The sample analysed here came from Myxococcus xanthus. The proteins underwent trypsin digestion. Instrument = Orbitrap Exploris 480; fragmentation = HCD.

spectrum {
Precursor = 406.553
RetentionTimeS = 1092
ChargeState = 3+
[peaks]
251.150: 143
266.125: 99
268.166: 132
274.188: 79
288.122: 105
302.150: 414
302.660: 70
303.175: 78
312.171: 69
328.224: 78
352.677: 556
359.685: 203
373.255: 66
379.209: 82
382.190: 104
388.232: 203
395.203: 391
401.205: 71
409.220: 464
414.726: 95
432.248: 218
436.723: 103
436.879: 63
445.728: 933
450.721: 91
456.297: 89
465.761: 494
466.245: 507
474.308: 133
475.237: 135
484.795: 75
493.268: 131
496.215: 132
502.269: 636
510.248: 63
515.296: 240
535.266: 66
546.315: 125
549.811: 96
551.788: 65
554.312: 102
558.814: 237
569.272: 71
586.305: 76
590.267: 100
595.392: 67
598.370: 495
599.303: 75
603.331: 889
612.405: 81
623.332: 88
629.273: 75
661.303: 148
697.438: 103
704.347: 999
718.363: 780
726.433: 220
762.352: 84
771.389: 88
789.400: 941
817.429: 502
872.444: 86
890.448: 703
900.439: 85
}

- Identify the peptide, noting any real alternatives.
  GMVLITHYQR
Confidence in the match: 99%

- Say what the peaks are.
    302.15 y4^2
  303.18 y2
  328.22 internal LIT
  352.68 y5^2
  409.22 y6^2
  465.76 y7^2
  466.25 y3
  515.30 y8^2
  704.35 y5
  817.43 y6

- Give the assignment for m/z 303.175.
  m/z 303.175 = y2; the last 2 residues (QR), charge 1+.